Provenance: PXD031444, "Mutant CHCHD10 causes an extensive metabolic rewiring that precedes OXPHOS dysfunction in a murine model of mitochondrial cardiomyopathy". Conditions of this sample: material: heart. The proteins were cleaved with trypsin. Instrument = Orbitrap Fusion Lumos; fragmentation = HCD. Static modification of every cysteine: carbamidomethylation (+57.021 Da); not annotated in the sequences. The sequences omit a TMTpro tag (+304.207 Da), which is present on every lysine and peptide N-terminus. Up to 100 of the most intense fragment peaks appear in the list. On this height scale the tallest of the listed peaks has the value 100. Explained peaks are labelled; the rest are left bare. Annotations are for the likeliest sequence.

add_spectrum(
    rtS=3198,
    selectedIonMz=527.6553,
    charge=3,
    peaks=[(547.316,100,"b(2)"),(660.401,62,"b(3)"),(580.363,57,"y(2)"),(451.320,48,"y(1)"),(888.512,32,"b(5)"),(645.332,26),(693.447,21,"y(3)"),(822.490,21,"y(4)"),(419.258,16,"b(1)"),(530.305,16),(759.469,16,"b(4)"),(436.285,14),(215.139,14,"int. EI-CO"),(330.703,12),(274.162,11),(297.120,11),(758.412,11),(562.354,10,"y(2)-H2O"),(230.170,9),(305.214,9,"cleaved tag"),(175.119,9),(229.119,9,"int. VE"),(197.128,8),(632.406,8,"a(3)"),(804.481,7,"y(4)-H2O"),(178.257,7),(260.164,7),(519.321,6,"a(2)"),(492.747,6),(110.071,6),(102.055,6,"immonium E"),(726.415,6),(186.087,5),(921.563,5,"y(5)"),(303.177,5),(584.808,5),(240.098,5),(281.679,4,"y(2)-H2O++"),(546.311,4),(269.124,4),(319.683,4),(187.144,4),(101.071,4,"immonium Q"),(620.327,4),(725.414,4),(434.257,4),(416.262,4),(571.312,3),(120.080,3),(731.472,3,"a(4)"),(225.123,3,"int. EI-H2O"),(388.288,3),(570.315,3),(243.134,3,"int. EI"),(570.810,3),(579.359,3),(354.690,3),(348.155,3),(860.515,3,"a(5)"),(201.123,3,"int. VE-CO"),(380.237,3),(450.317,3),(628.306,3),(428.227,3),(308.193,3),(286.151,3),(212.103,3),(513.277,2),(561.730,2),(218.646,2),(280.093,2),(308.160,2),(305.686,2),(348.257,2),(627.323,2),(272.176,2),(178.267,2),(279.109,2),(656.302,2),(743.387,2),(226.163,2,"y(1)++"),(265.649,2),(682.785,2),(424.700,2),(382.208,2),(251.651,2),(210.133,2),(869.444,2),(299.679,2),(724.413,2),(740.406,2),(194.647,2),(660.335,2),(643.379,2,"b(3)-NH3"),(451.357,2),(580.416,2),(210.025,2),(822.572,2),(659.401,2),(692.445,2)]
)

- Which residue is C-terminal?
  Lysine, i.e. K.

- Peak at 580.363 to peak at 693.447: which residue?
  Here the gap is 113.084, a match for leucine or isoleucine (L/I) with its residue mass of 113.084.

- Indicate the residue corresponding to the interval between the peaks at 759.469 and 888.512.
  That is a gap of 129.043, so it matches glutamate (E) (residue mass 129.043).

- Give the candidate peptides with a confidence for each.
  1. NQLVEIEK | 99%

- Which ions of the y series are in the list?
  y1, y2, y3, y4 and y5.

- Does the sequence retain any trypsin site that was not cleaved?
  None present.

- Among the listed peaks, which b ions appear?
  b1, b2, b3, b4 and b5.